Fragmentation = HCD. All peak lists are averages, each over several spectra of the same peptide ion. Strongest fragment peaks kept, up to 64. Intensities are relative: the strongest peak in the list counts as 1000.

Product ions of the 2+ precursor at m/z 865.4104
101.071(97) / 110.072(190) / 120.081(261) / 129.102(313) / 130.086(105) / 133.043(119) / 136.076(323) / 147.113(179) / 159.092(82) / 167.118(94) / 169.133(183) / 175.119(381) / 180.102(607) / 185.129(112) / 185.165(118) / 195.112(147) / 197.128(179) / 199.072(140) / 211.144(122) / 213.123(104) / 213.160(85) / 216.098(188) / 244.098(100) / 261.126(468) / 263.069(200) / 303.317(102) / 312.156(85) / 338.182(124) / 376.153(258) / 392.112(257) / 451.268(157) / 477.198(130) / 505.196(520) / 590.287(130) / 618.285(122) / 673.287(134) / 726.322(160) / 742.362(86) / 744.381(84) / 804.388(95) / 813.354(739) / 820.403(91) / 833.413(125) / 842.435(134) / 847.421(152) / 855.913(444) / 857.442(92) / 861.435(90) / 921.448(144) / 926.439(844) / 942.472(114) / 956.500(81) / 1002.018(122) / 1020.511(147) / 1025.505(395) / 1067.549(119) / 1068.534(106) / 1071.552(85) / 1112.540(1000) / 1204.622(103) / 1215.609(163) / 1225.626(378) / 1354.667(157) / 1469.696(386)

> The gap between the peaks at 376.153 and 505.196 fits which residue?
Measured gap 129.043 versus residue mass 129.043: a match to glutamate (E).

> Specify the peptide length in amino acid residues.
Peptide length = 14 residues.

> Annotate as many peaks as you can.
133.043 imm(C(cam))
136.076 imm(Y)
175.119 y1
185.165 int. VI-CO
197.128 b2-CH4SO
213.160 int. VI
261.126 b2
263.069 int. M[Oxidation]D
312.156 b3-CH4SO
338.182 y2
376.153 b3
392.112 int. M[Oxidation]DE
451.268 y3
477.198 a4
505.196 b4
590.287 a5
618.285 b5
726.322 y5
804.388 b7
813.354 y6
833.413 parent-CH4SO^2+
926.439 y7
1025.505 y8
1112.540 y9
1225.626 y10
1354.667 y11
1469.696 y12

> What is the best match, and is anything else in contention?
1) IM[Oxidation]DELSVISC[Carbamidomethyl]DLYR: high

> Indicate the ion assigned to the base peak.
The signal at m/z 1112.540 corresponds to y9, namely the last 9 residues (SVISCDLYR), charge 1+.

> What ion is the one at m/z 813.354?
m/z 813.354, ion y6, the last 6 residues (SCDLYR), charge 1+.

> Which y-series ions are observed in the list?
y1, y2, y3, y5, y6, y7, y8, y9, y10, y11 and y12.